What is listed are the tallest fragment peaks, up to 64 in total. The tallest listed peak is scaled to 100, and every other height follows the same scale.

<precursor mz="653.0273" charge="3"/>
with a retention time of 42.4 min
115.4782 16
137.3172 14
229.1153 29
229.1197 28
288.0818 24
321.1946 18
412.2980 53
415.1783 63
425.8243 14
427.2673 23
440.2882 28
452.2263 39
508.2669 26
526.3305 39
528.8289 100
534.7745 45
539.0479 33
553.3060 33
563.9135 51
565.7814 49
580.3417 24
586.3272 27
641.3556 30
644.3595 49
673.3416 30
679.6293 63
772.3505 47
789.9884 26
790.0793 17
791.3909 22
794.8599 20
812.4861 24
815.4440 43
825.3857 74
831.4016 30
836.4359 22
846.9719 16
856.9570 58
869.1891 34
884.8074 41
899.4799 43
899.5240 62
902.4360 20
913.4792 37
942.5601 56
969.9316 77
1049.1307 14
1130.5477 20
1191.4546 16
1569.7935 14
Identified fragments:
942.5601 → y9
553.3060 → b5
831.4016 → b7 +YD
902.4360 → b8 +A
508.2669 → b9²⁺ +L
1130.5477 → b10 +D
565.7814 → b10²⁺
856.9570 → b16²⁺
913.4792 → b17²⁺ +I
Candidate sequences:
#1 RLAPDYDALDVANKIGII (probable)
Modified residues: none
Calculated monoisotopic mass: 1956.0680 Da
Error: -4.1 ppm
Intensity explained: 18%
Bonds covered: 7 of 17
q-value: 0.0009
Order not shown by the fragments: R1-D5, Y6-D7, V11-G16

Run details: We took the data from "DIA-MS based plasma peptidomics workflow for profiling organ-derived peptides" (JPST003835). Derived from Mus musculus. Digestion protocol: none (no protease). Run on timsTOF HT.